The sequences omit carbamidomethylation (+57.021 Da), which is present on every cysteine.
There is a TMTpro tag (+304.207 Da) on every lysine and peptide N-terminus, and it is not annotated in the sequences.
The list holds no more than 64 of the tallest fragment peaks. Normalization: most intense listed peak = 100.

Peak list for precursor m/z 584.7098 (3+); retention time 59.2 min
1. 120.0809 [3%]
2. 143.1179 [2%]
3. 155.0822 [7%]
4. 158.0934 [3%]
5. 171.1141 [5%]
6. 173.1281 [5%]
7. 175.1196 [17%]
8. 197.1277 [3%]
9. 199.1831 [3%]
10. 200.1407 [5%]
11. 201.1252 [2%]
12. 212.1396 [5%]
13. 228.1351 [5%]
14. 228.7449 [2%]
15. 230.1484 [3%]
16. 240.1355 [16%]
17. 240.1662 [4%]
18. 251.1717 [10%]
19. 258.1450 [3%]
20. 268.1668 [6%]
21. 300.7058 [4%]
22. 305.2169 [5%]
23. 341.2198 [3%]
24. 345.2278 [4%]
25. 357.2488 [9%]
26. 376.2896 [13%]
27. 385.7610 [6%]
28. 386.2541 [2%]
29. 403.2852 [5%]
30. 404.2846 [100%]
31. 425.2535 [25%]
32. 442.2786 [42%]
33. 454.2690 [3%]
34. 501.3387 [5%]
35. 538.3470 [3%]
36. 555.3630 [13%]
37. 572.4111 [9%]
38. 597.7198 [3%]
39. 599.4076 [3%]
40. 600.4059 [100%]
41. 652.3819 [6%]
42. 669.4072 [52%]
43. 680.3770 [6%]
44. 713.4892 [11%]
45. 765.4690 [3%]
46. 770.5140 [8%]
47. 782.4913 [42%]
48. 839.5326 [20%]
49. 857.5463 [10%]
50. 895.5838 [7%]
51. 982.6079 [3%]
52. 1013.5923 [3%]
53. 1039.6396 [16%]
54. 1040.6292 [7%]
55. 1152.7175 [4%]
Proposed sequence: VPVLGSLLNLPGIR (0.99)
Mods: only the fixed ones | Molecular formula: C75[13C]7H143N19[15N]2O20 | Precursor mass error: +4.7 ppm | Intensity explained: 88% | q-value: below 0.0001 | Order taken from the database: G12-I13
Fragment annotation:
175.1196  y1
345.2278  y3
442.2786  y4
555.3630  y5
669.4072  y6
782.4913  y7
895.5838  y8
982.6079  y9
1039.6396  y10
1152.7175  y11
404.2846  b1
501.3387  b2
600.4059  b3
713.4892  b4
770.5140  b5
857.5463  b6
158.0934  y1-NH3
425.2535  y4-NH3
652.3819  y6-NH3
765.4690  y7-NH3
839.5326  b6-H2O
376.2896  a1
572.4111  a3
143.1179  int(LG-CO)
155.0822  int(PG)
171.1141  int(LG)
173.1281  int(SL-CO)
197.1277  int(PV)
200.1407  int(LN-CO)
201.1252  int(SL)
228.1351  int(LN)
240.1355  int(LGS-H2O)
258.1450  int(LGS)
268.1668  int(LPG)
341.2198  int(LLN)
454.2690  int(PVLGS)
305.2169  cleaved tag

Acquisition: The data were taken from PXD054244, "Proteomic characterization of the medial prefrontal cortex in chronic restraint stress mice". Derived from Mus musculus. The sample: material: medial prefrontal cortex. Proteins were cut into peptides with trypsin. MS instrument: Orbitrap Fusion Lumos.